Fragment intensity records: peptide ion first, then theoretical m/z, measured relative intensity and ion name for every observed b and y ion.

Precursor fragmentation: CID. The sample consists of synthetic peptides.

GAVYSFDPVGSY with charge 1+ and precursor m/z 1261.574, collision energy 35
478.230 = 2 <b5>
522.256 = 56 <y5>
625.298 = 4 <b6>
637.283 = 18 <y6>
740.325 = 18 <b7>
784.351 = 9 <y7>
837.378 = 4 <b8>
871.383 = 17 <y8>
936.446 = 74 <b9>
993.468 = 35 <b10>
1034.447 = 46 <y9>
1080.500 = 100 <b11>
1133.515 = 10 <y10>

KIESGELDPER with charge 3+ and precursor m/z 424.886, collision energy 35
175.119 = 2 <y1>
201.111 = 40 <y3^2+>
229.634 = 15 <b4^2+>
242.186 = 4 <b2>
258.624 = 26 <y4^2+>
304.162 = 6 <y2>
315.166 = 27 <y5^2+>
322.666 = 6 <b6^2+>
371.229 = 18 <b3>
379.208 = 29 <b7^2+>
379.688 = 13 <y6^2+>
401.214 = 100 <y3>
436.722 = 59 <b8^2+>
451.714 = 3 <y8^2+>
458.261 = 3 <b4>
485.248 = 1 <b9^2+>
515.282 = 4 <b5>
516.241 = 59 <y4>
572.778 = 1 <y10^2+>
629.325 = 10 <y5>
644.325 = 56 <b6>
757.409 = 10 <b7>
758.368 = 4 <y6>
872.436 = 10 <b8>